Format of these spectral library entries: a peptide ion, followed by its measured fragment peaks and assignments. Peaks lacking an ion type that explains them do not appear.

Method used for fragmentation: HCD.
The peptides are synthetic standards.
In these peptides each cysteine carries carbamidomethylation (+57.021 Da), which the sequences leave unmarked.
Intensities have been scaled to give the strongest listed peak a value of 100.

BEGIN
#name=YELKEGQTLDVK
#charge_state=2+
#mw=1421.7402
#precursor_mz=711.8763
# mz Abundance label
565.824 100 y10++
246.181 87 y2+
293.113 68 b2+
889.462 66 y8+
1177.573 61 b10+
760.419 40 y7+
1017.557 35 y9+
129.102 32 y1-H2O+
242.186 25 int. LK
1130.640 24 y10+
147.113 23 y1+
702.873 23 prec-H2O++
406.197 20 b3+
663.334 20 b5+
265.118 19 a2+
509.282 19 y9++
630.345 17 y11++
589.290 17 b10++
361.208 14 y3+
1276.643 11 b11+
575.339 9 y5+
136.076 8 immonium Y
621.342 7 y11-H2O++
534.291 7 b4+
871.454 7 y8-H2O+
1062.549 7 b9+
474.291 6 y4+
130.086 6 y1-NH3+
848.414 6 b7+
645.326 5 b5-H2O+
228.170 5 y2-H2O+
949.461 4 b8+
1159.559 4 b10-H2O+
END
Match confidence: secure

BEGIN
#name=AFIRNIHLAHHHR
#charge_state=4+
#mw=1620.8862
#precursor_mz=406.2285
# mz Abundance label
468.601 100 y11+++
517.624 67 y12+++
225.122 46 y3++
110.071 45 immonium H
385.712 30 y6++
191.118 28 a2+
312.178 26 y2+
454.242 22 y7++
175.119 22 y1+
120.081 20 immonium F
449.237 16 y3+
587.338 12 b10++
388.470 12 y12++++
401.974 11 prec-NH3++++
426.745 11 b7++
293.652 11 y4++
602.341 10 b5+
388.720 10 y12++++ isotope
518.806 10 b9++
657.332 10 y5+
715.426 9 b6+
430.906 8 y10+++
402.224 8 prec-NH3++++ isotope
329.170 8 y5++
483.291 7 b8++
1036.606 7 b9+
586.295 7 y4+
303.163 7 y7+++
219.113 7 b2+
401.727 5 prec-H2O++++
156.593 5 y2++
END
Match confidence: secure

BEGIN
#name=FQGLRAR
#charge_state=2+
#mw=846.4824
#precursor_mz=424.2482
# mz Abundance label
120.081 100 immonium F
555.336 36 y5-NH3+
683.395 13 y6-NH3+
175.119 13 y1+
350.714 9 y6++
572.362 9 y5+
246.156 7 y2+
385.230 6 y3-NH3+
276.134 5 b2+
259.107 5 b2-NH3+
112.087 5 immonium R-NH3
342.204 5 y6-NH3++
498.315 3 y4-NH3+
286.685 3 y5++
602.342 3 b5+
229.129 3 y2-NH3+
END
Match confidence: probable

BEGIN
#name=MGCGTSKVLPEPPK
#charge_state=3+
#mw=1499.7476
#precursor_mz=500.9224
# mz Abundance label
685.361 100 y13++
567.314 52 y5+
656.850 24 y12++
341.218 23 y3+
284.160 22 y5++
467.728 16 b9++
495.253 15 prec-H2O+++ isotope
576.835 14 y11++
821.365 14 b8+
438.572 10 y12+++ isotope
411.186 9 b8++
494.920 9 prec-H2O+++
680.398 7 y6+
189.069 6 b2+
438.236 6 y12+++
934.447 6 b9+
349.100 5 b3+
722.294 4 b7+
580.775 4 b11++
129.102 4 y1-H2O+
458.722 3 b9-H2O++
779.468 3 y7+
340.703 3 y6++
189.087 3 int. TS
227.102 2 int. PE
676.355 2 y13-H2O++
548.323 2 y10++
361.651 2 b7++
END
Match confidence: secure

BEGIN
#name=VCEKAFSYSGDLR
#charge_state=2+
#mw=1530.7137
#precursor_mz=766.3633
# mz Abundance label
288.203 100 y2+
1015.484 66 y9+
944.447 58 y8+
716.829 45 y12++
1244.524 45 b11+
797.379 42 y7+
588.281 35 b5+
260.106 27 b2+
735.349 24 b6+
389.148 24 b3+
1272.620 23 y11+
636.815 22 y11++
757.358 20 prec-H2O++
572.293 18 y10++
1143.579 16 y10+
240.134 16 int. EK-H2O
710.346 15 y6+
517.244 14 b4+
547.284 12 y5+
258.145 10 int. EK
570.269 9 b5-H2O+
822.383 8 b7+
418.175 7 int. CEK
290.080 7 int. CE
175.119 6 y1+
460.251 5 y4+
985.446 5 b8+
232.111 5 a2+
627.808 4 y11-H2O++
707.355 4 a6+
560.284 3 a5+
489.214 3 int. CEKA
329.182 2 int. EKA
END
Match confidence: secure

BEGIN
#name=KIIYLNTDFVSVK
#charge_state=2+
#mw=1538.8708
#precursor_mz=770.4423
# mz Abundance label
129.102 100 y1-H2O+
761.935 89 prec-NH3++
1298.702 64 y11+
1185.618 55 y10+
909.469 45 y8+
355.271 44 b3+
242.187 39 b2+
1022.553 35 y9+
631.418 34 b5+
761.444 32 prec-H2O++
333.213 29 y3+
579.350 27 y5+
518.335 26 b4+
1411.786 21 y12+
147.113 18 y1+
795.427 14 y7+
961.540 14 b8+
246.181 12 y2+
1207.679 11 b10+
706.395 10 y12++
1393.763 9 b12+
638.849 8 b11-H2O++
327.276 8 a3+
337.261 8 b3-H2O+
649.855 8 y11++
490.339 7 a4+
432.283 7 y4+
1294.712 6 b11+
694.380 6 y6+
390.238 6 int. IIY
603.421 6 a5+
277.154 5 int. IY
247.144 5 int. FV
745.464 5 b6+
224.176 5 b2-H2O+
END
Match confidence: secure